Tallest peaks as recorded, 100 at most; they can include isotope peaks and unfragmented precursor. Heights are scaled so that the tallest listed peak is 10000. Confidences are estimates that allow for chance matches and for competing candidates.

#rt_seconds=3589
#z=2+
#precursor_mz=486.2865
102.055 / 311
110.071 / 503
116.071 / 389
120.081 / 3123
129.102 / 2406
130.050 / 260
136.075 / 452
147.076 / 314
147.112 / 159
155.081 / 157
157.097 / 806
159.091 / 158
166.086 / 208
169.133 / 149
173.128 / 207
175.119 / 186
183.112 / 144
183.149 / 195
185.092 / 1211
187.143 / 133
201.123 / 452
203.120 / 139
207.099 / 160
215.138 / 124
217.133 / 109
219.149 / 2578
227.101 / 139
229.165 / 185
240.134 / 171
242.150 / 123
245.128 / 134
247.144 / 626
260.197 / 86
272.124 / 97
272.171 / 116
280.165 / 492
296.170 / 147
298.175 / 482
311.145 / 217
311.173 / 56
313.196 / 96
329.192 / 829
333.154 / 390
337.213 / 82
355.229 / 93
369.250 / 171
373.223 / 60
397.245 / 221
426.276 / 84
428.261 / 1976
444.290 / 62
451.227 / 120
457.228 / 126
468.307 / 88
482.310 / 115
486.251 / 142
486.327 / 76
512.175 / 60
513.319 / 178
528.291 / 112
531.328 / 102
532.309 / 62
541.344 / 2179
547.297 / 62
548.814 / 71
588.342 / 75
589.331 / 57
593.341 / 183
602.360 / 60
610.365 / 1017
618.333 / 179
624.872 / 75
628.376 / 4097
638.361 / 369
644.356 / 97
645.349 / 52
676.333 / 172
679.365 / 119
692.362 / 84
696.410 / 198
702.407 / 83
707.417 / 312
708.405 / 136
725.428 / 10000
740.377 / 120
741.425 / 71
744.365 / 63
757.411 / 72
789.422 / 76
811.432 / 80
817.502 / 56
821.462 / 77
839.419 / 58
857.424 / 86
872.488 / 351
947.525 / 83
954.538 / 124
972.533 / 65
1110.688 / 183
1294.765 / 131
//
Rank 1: VFPSIVGRP (99%)
Modifications: none
Formula: C46H74N12O11
Theoretical neutral mass: 970.5600 Da
Precursor error: -1.6 ppm
Matched intensity: 77%
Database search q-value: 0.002
Residues whose order the peaks leave open: none
Peaks accounted for: y1 = 116.071; y2 = 272.171; y3 = 329.192; y4 = 428.261; y5 = 541.344; y6 = 628.376; y7 = 725.428; y8 = 872.488; b2 = 247.144; y6-H2O = 610.365; y7-H2O = 707.417; y7-NH3 = 708.405; a2 = 219.149; internal-VG-CO = 129.102; internal-VG = 157.097; internal-SI-CO = 173.128; internal-SI-H2O = 183.112; internal-PS = 185.092; internal-SI = 201.123; internal-FP-CO = 217.133; internal-FP = 245.128; internal-PSI-H2O = 280.165; internal-PSI = 298.175; internal-VGR = 313.196; internal-PSIV = 397.245; imm(F) = 120.081

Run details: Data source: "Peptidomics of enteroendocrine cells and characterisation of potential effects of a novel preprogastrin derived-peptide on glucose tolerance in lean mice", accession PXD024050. The sample was prepared from Mus musculus. Enzyme field: none; sample not digested. Acquisition was done on Q Exactive.